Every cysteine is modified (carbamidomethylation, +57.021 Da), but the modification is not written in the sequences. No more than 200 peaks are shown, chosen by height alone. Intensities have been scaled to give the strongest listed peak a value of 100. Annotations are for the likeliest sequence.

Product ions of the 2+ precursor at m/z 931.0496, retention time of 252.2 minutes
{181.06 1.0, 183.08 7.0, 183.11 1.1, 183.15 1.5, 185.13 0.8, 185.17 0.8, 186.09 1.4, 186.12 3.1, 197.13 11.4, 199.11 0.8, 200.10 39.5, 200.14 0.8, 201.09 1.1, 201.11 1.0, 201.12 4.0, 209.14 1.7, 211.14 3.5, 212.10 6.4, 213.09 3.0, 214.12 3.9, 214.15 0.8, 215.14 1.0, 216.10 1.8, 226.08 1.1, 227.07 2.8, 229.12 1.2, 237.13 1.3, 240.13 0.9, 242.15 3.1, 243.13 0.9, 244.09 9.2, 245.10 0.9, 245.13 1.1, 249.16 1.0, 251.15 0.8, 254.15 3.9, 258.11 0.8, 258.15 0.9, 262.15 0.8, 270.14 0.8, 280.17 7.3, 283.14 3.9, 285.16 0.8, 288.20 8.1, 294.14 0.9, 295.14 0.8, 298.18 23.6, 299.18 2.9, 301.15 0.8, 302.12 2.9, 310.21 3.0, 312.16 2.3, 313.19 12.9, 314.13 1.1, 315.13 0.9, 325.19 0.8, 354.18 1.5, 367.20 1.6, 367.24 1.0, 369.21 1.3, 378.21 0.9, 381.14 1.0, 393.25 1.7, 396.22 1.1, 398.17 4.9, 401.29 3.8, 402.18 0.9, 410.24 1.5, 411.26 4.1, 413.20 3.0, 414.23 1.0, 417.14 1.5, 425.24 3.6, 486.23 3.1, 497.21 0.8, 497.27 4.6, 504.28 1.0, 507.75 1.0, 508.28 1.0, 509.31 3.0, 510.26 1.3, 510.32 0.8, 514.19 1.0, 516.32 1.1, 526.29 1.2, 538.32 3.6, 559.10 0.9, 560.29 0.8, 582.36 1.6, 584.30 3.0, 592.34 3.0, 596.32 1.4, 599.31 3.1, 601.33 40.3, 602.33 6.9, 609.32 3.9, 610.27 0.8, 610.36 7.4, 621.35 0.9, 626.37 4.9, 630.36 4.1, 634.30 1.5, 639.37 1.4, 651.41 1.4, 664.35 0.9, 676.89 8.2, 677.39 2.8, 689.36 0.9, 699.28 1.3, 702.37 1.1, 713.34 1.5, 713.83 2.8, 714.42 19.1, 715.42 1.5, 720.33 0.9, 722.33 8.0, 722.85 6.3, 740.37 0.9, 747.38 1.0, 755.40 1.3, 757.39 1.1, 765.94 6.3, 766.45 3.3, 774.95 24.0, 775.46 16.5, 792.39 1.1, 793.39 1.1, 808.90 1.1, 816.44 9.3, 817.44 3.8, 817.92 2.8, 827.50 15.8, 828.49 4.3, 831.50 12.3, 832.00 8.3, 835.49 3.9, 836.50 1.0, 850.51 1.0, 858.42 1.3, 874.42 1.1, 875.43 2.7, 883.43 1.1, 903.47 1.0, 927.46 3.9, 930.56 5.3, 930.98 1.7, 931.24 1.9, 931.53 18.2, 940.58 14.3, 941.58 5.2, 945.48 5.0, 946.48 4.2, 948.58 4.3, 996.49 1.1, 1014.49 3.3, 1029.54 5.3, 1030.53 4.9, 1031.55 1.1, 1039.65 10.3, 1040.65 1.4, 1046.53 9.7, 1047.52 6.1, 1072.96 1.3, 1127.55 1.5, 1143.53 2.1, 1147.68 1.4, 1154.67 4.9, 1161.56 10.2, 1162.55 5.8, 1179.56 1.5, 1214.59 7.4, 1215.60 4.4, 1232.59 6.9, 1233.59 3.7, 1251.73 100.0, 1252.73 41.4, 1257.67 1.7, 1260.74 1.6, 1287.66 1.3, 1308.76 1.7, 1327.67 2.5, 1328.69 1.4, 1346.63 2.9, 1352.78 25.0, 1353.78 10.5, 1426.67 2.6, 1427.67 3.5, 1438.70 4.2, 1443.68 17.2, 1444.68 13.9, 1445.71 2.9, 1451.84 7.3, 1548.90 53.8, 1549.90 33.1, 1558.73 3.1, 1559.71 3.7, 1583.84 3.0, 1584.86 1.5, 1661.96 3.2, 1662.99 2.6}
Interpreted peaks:
288.20,y2+
504.28,y4+
601.33,y5+
714.42,y6+
827.50,y7+
940.58,y8+
1039.65,y9+
1154.67,y10+
1251.73,y11+
626.37,y11++
1352.78,y12+
676.89,y12++
1451.84,y13+
1548.90,y14+
774.95,y14++
831.50,y15++
200.10,b2+
313.19,b3+
410.24,b4+
509.31,b5+
610.36,b6+
1147.68,b11+
584.30,y5-NH3+
765.94,y14-H2O++
183.08,b2-NH3+
592.34,b6-H2O+
582.36,a6+
183.11,internal VT-H2O
183.15,internal LP-CO
197.13,internal PV
199.11,internal TP
201.12,internal VT
211.14,internal LP
213.09,internal PD
214.15,internal QL-CO
215.14,internal EL-CO
242.15,internal QL
243.13,internal EL
280.17,internal PVT-H2O
298.18,internal PVT
310.21,internal LPV
312.16,internal PDV
314.13,internal TPD
411.26,internal LPVT
413.20,internal VTPD
425.24,internal PDVL
510.26,internal PVTPD
538.32,internal PDVLI
609.32,internal PVTPDV
201.11,b2+ 13C
602.33,y5+ 13C
677.39,y12++ 13C
715.42,y6+ 13C
766.45,y14-H2O++ 13C
775.46,y14++ 13C
832.00,y15++ 13C
941.58,y8+ 13C
1040.65,y9+ 13C
1252.73,y11+ 13C
1353.78,y12+ 13C
1549.90,y14+ 13C
Suggested sequence: AQLPVTPDVLIIPSELR
Reliability: high
Molecular formula: C85H145N21O25
Mass error: +6.8 ppm
Explained intensity: 63%
Source protein: DNA polymerase alpha subunit B (POLA2, Q14181)
Position in protein: 529-545
Organism: Homo sapiens
Neutral mass: 1860.085 Da
Order not shown by the fragments: A1-Q2, S14-E15, L16-R17

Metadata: The sample originates from Homo sapiens. Experimental condition: material: cell lysate tryptic digest; method: 1D RP UHPLC-MS/MS, 360 min gradient. The method of fragmentation was HCD.